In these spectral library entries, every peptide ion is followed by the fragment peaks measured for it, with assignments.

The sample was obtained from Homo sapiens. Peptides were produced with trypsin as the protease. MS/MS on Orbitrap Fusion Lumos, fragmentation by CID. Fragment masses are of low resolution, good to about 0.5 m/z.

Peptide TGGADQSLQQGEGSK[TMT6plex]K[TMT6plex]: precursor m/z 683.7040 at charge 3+
	[230.2, 4]
	[287.1, 4] b4
	[297.1, 4]
	[367.2, 7]
	[376.3, 12] y1
	[384.1, 6] b5-H2O
	[402.3, 11] b5
	[410.9, 12] y3^2+
	[429.0, 5]
	[439.4, 52] y4^2+
	[504.1, 13] y5^2+
	[512.1, 5]
	[530.1, 4] b6
	[532.6, 91] y6^2+
	[533.3, 8]
	[544.3, 5]
	[577.0, 4]
	[581.2, 5]
	[582.2, 5]
	[583.2, 4]
	[587.9, 27]
	[596.6, 59] y7^2+
	[600.3, 6] b7-NH3
	[612.2, 5]
	[617.2, 4] b7
	[618.6, 4]
	[625.5, 8]
	[631.2, 13] y14^3+
	[643.1, 5]
	[644.4, 5]
	[650.5, 8]
	[651.9, 27]
	[652.8, 12]
	[656.4, 5]
	[660.7, 84] y8^2+
	[661.6, 8]
	[663.1, 4]
	[665.0, 5]
	[666.2, 10]
	[671.7, 4]
	[672.5, 13]
	[678.0, 21] p-H2O^3+
	[695.3, 4]
	[712.4, 8] b8-H2O
	[713.4, 4] b8-H2O M+1
	[716.8, 24] y9^2+
	[717.6, 45]
	[730.4, 6] b8
	[752.3, 6]
	[760.7, 100] y10^2+
	[761.5, 21]
	[816.3, 30]
	[816.9, 4]
	[824.7, 64] y11^2+
	[825.6, 14]
	[828.8, 7]
	[837.6, 11] b15^2+
	[841.3, 6]
	[864.6, 5]
	[882.5, 60] y12^2+
	[918.1, 4]
	[946.7, 6]
	[986.5, 8] b10
	[987.4, 5] b10 M+1
Probability correct: 99%

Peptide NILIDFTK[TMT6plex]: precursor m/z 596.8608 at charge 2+
	[200.1, 15] a2
	[227.2, 2]
	[228.1, 20] b2
	[229.0, 2]
	[282.1, 3]
	[313.2, 4] a3
	[323.2, 4] b3-H2O
	[341.2, 60] b3
	[342.1, 8]
	[375.4, 2]
	[376.3, 63] y1
	[377.3, 5] y1 M+1
	[426.3, 6] a4
	[450.4, 4]
	[454.3, 43] b4
	[455.2, 6] b4 M+1
	[474.3, 6]
	[477.3, 70] y2
	[478.3, 5] y2 M+1
	[483.4, 30] y6^2+
	[491.2, 2]
	[540.1, 2]
	[544.8, 2]
	[551.0, 2]
	[552.3, 3] b5-NH3
	[553.4, 2]
	[556.2, 2]
	[561.0, 2]
	[564.8, 2]
	[569.3, 23] b5
	[570.5, 6] b5 M+1
	[572.5, 3]
	[577.0, 3]
	[579.0, 17]
	[579.6, 3]
	[586.3, 3]
	[587.8, 35] p-H2O^2+
	[588.4, 11]
	[590.7, 3]
	[603.3, 4]
	[623.4, 2]
	[624.4, 35] y3
	[625.4, 5] y3 M+1
	[699.4, 10] b6-NH3
	[700.3, 3] b6-NH3 M+1
	[704.3, 2]
	[716.4, 34] b6
	[717.3, 8] b6 M+1
	[721.4, 3] y4-H2O
	[738.6, 4]
	[739.4, 100] y4
	[740.3, 20] y4 M+1
	[799.4, 6] b7-H2O
	[800.4, 11] b7-NH3
	[801.3, 4] b7-NH3 M+1
	[816.7, 2]
	[817.4, 32] b7
	[818.4, 8] b7 M+1
	[834.3, 2]
	[852.5, 63] y5
	[853.6, 16] y5 M+1
	[890.5, 2]
	[965.6, 43] y6
	[966.6, 13] y6 M+1
Probability correct: 99%